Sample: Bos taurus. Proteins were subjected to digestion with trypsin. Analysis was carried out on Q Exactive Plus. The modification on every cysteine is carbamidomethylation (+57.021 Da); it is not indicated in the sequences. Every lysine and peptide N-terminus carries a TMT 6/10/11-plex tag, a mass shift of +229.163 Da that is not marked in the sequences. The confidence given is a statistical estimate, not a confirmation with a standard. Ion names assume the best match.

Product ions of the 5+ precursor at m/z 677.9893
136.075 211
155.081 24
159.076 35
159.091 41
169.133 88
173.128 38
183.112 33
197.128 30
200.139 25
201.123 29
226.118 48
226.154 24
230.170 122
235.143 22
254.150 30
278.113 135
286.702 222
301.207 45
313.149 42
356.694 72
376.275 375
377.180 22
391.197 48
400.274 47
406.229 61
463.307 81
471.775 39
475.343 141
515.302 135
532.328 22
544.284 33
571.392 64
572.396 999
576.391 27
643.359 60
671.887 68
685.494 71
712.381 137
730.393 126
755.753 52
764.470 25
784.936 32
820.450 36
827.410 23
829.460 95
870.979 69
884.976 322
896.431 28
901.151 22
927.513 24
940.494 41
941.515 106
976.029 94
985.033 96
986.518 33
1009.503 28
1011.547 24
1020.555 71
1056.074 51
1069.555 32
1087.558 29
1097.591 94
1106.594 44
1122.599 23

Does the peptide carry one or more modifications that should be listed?
None to report.

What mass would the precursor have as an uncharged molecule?
A neutral mass of 3384.910 Da follows from (m/z − 1.00728) × 5.

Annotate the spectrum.
| m/z | ion |
|---|---|
| 136.075 | Y immonium |
| 159.076 | internal SA |
| 169.133 | internal PV-CO |
| 173.128 | internal LS-CO |
| 183.112 | internal LS-H2O |
| 197.128 | internal PV |
| 201.123 | internal LS |
| 230.170 | tag ion |
| 278.113 | internal YN |
| 286.702 | y3^2 |
| 301.207 | b1 |
| 376.275 | y1 |
| 377.180 | internal VYN |
| 391.197 | internal YNL |
| 400.274 | b2 |
| 475.343 | y2 |
| 515.302 | b3 |
| 572.396 | y3 |
| 643.359 | b4 |
| 671.887 | b10^2 |
| 712.381 | b5-H2O |
| 730.393 | b5 |
| 784.936 | b12^2 |
| 820.450 | b13^2 |
| 829.460 | b6 |
| 884.976 | b14^2 |
| 941.515 | b15^2 |
| 976.029 | b16-H2O^2 |
| 985.033 | b16^2 |
| 1011.547 | b17-H2O^2 |
| 1020.555 | b17^2 |
| 1056.074 | b18^2 |
| 1097.591 | b19-H2O^2 |
| 1106.594 | b19^2 |

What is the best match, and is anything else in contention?
1. AVDQSVLLMRPEAELSAATVYNLLPVK: very high, 99%

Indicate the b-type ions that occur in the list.
b1, b2, b3, b4, b5, b6, b10, b12, b13, b14, b15, b16, b17, b18 and b19.

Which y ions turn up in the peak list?
y1, y2 and y3.